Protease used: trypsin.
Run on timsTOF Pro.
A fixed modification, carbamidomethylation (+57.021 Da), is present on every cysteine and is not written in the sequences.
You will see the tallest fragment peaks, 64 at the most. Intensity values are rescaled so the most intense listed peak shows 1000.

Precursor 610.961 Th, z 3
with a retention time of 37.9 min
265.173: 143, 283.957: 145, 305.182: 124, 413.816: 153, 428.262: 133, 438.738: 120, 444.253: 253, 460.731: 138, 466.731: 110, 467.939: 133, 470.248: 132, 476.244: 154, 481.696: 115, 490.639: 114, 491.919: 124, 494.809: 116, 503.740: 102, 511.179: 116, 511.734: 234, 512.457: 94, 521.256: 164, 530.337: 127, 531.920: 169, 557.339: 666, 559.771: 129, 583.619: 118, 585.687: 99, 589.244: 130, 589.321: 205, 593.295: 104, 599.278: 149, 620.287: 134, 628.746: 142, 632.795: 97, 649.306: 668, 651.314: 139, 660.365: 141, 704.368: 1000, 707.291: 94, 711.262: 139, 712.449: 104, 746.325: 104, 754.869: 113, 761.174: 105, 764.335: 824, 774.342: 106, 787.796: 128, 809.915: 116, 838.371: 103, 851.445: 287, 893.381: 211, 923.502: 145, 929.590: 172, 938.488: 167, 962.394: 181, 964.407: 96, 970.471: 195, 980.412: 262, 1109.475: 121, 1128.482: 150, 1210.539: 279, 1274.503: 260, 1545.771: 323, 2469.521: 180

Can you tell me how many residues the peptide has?
Number of residues: 17.

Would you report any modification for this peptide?
Yes, it is modified: oxidation on M6.

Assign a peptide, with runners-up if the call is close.
RSSLIM[Oxidation]FSEDGASETGK
Estimated probability: 90%
Runners-up: none close

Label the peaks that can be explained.
m/z 704.368: b6
m/z 764.335: y8
m/z 649.306: y7
m/z 557.339: b5
m/z 851.445: b7
m/z 980.412: y10
m/z 1274.503: y12
m/z 444.253: b4
m/z 893.381: y9
m/z 962.394: y10-H2O
m/z 938.488: b8
m/z 521.256: y5
m/z 460.731: b8-H2O 2+
m/z 620.287: b11 2+
m/z 305.182: y3
m/z 1109.475: y11-H2O
m/z 746.325: y8-H2O

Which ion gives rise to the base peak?
m/z 704.368: b6, the first 6 residues (RSSLIM), charge 1+.

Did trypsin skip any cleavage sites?
No cut occurred after R1, so the count is 1.

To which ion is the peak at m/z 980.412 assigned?
The ion observed at m/z 980.412 is y10. It represents the last 10 residues (SEDGASETGK), charge 1+.

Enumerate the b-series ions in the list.
b4, b5, b6, b7, b8 and b11.